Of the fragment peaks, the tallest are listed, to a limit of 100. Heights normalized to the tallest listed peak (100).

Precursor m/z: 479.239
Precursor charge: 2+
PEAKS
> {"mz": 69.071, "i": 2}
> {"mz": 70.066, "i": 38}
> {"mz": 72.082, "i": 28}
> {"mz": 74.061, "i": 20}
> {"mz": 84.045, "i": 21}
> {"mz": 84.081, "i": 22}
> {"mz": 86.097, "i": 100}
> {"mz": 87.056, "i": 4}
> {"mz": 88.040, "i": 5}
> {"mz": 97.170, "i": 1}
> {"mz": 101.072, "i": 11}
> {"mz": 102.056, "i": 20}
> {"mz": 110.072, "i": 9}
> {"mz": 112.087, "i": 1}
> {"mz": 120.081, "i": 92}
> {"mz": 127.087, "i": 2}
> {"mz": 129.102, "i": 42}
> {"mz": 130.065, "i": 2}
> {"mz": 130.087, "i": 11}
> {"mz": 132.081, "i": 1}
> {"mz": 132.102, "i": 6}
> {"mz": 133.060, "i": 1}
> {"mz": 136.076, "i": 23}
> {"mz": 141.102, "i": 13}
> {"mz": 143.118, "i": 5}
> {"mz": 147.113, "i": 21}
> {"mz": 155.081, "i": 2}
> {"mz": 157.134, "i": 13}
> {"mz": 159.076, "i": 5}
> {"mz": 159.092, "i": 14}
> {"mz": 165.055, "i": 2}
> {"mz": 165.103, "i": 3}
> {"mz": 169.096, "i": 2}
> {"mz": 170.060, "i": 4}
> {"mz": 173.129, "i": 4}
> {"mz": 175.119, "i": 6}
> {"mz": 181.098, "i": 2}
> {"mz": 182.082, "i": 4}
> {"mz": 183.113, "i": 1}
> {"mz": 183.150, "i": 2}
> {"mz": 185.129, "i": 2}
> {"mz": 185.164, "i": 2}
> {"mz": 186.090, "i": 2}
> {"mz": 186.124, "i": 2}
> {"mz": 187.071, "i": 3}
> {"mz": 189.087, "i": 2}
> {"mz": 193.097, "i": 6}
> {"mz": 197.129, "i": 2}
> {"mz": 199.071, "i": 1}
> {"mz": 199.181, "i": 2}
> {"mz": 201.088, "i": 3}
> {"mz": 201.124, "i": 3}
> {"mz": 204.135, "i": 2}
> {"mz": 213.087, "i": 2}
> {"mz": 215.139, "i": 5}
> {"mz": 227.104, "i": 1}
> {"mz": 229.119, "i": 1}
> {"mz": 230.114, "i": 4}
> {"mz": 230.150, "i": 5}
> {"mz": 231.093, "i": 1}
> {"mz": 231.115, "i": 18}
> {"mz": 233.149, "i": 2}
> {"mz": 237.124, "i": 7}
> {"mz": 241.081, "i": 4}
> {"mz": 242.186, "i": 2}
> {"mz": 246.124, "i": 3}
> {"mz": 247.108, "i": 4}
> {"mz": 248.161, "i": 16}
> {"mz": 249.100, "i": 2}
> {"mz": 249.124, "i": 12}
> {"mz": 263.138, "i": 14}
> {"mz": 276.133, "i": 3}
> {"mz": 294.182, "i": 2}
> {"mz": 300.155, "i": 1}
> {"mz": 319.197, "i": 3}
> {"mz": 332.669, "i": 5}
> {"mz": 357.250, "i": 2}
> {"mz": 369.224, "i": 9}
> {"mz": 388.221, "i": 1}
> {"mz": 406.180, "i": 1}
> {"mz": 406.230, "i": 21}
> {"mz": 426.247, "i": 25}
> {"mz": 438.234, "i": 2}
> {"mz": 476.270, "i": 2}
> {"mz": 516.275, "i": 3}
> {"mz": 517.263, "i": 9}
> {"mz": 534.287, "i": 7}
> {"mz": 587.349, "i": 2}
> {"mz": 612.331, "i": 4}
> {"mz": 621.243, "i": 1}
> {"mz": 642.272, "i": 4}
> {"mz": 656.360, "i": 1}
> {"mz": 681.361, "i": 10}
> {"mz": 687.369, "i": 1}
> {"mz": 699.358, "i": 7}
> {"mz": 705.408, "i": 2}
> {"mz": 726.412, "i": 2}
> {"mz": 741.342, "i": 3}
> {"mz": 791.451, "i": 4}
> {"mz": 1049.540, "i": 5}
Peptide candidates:
  EFFQSATK (firm)
Modifications: none; Chemical formula: C44H64N10O14; Explained intensity: 42%; Bonds covered: 6 of 7; Source protein: Serpin I2 (Serpini2, Q9JK88); Location: 129-136; Measured neutral mass: 956.463 Da; Order taken from the database: E1-F2
Identified fragments: 147.11 y1, 248.16 y2, 319.20 y3, 406.23 y4, 534.29 y5, 681.36 y6, 129.10 y1-H2O, 130.09 y1-NH3, 230.15 y2-H2O, 388.22 y4-H2O, 516.28 y5-H2O, 517.26 y5-NH3, 332.67 y6-NH3++, 406.18 b3-H2O, 102.06 a1, 249.12 a2, 74.06 immonium T, 84.05 immonium E-H2O, 84.08 immonium K-NH3, 101.07 immonium Q, 120.08 immonium F

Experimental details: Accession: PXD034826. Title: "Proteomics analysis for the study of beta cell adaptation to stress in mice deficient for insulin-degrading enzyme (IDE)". Taxonomy: Mus musculus. Sample conditions: strain: NOD; material: pancreatic islets. Protein cleavage by trypsin. Instrument = timsTOF. Charge deconvolution was applied to those fragments whose charge was readable.